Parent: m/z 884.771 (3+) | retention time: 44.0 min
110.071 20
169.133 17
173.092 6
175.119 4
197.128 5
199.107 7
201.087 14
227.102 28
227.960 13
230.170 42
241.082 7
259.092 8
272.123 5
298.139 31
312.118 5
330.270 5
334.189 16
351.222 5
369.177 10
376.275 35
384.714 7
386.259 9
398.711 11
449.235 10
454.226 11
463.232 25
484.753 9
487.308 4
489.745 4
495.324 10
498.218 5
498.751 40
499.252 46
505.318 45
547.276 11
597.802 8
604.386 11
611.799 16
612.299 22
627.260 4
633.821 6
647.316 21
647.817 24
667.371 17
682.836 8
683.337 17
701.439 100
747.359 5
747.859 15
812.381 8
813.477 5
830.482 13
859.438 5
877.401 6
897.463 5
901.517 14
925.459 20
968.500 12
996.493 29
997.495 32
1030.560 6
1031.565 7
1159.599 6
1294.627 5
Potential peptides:
1. HK(tmt)GDEEAPEAAEEEAEPVEK(tmt) - 99%
Chemical formula: C107[13C]8H180N26[15N]2O43
Calculated monoisotopic mass: 2651.2968 Da
Backbone bonds with an ion: 17 of 19
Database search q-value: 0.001
Measured neutral mass: 2651.291 Da
Ions assigned: 110.07 immonium H, 169.13 int(PV-CO), 173.09 int(EA-CO), 197.13 int(PV), 199.11 int(PE-CO), 201.09 int(EA), 227.10 int(PE), 230.17 whole tag, 241.08 int(EE-H2O), 259.09 int(EE), 272.12 int(EAA), 298.14 int(EAP), 334.19 b4^2, 351.22 y4^2, 369.18 int(APEA), 376.28 y1, 398.71 b5^2, 454.23 b6-H2O^2, 463.23 b6^2, 487.31 y2-H2O, 489.75 b7-H2O^2, 495.32 b2, 498.22 int(PEAAE), 498.75 b7^2, 499.25 b7^2 13C, 505.32 y2, 547.28 b8^2, 604.39 y3, 611.80 b9^2, 612.30 b9^2 13C, 627.26 int(PEAAEE), 647.32 b10^2, 647.82 b10^2 13C, 667.37 b4, 682.84 b11^2, 701.44 y4, 747.36 b12^2, 830.48 y5, 897.46 a6, 901.52 y6, 925.46 b6, 968.50 a7, 996.49 b7, 997.50 b7 13C, 1030.56 y7, 1031.57 y7 13C, 1159.60 y8

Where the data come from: The sample comes from Drosophila melanogaster. Conditions of this sample: material: embryos; time: 18-24 h after egg laying; extract: anti-HA immunoprecipitation; mixed conditions: BRWD3-HA IP and Oregon-R control IP, 3 replicates each. Proteolytic enzyme: trypsin. MS2 spectra: HCD, acquired on Orbitrap Fusion.